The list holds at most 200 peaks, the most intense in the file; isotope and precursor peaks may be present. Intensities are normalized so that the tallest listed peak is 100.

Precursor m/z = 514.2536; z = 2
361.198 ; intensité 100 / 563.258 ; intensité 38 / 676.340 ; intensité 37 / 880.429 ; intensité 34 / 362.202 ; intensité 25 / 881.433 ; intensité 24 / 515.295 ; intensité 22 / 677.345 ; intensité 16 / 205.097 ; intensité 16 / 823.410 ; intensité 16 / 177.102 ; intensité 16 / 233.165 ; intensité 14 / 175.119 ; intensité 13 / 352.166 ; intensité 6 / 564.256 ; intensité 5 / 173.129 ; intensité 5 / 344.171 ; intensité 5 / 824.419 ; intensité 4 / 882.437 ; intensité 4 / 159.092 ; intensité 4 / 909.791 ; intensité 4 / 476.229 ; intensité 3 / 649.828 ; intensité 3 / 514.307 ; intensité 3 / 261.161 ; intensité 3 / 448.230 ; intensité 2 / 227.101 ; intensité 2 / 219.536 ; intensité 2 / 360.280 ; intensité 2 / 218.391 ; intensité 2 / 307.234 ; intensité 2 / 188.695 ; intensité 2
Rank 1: FGFLSDWR [high]
Modified residues: none; Molecular formula: C50H66N12O12; Calculated monoisotopic mass: 1026.4923 Da; Mass error: +0.3 ppm; Explained intensity: 88%; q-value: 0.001; Residues the ladder does not order: none
Explained peaks: 175.119 = y1+ +R | 361.198 = y2+ +W | 476.229 = y3+ +D | 563.258 = y4+ +S | 676.340 = y5+ +L | 823.410 = y6+ +F | 880.429 = y7+ +G | 205.097 = b2+ +FG | 352.166 = b3+ +F | 344.171 = y2-NH3+ | 177.102 = a2+ | 233.165 = int FL-CO | 261.161 = int FL | 159.092 = imm. W | 362.202 = y2+ 13C | 564.256 = y4+ 13C | 677.345 = y5+ 13C | 824.419 = y6+ 13C | 881.433 = y7+ 13C | 882.437 = y7+ 13C2

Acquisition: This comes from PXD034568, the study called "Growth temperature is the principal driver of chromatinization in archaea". The study asks what drives the large variation in nucleoid-associated protein (NAP) abundance across archaea, combining phylogenomics with quantitative proteomics. This deposit holds whole-cell extract proteomes of Methanomassiliicoccus luminyensis, used to measure relative NAP investment as a fraction of total protein. Digestion of the proteins employed trypsin. Setup: Q Exactive, HCD.